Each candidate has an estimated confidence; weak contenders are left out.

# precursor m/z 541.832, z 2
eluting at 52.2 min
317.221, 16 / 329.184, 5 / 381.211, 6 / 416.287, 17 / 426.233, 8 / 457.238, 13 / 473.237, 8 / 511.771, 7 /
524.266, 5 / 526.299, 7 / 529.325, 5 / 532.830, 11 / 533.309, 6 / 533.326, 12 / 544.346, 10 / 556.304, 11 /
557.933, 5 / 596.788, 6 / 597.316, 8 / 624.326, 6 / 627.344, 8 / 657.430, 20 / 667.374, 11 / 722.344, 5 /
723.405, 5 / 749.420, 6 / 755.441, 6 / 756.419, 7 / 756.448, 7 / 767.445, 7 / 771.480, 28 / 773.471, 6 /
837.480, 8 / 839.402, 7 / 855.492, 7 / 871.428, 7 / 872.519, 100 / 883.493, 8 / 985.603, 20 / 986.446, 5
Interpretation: PLTNLQVAVK (confidence 0.99)
Formula: C49H87N13O14
Calculated mass: 1081.6495 Da
Bond coverage: 8 of 9
Measured neutral mass: 1081.649 Da
Order not shown by the fragments: V9-K10
Ion assignments: 317.22 y3, 329.18 int LTN, 416.29 y4, 426.23 b4, 457.24 int TNLQ, 532.83 prec-18^2, 533.33 prec-17^2, 544.35 y5, 657.43 y6, 667.37 b6, 749.42 b7-17, 771.48 y7, 837.48 b8, 855.49 y8-17, 872.52 y8, 985.60 y9

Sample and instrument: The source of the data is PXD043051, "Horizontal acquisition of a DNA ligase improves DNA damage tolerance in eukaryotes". Source species: Adineta vaga. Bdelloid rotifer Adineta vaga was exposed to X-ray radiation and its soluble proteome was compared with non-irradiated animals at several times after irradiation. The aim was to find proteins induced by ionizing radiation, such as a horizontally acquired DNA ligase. Sample details: material: whole animal soluble protein extract. Protease: trypsin. The instrument used was timsTOF Pro.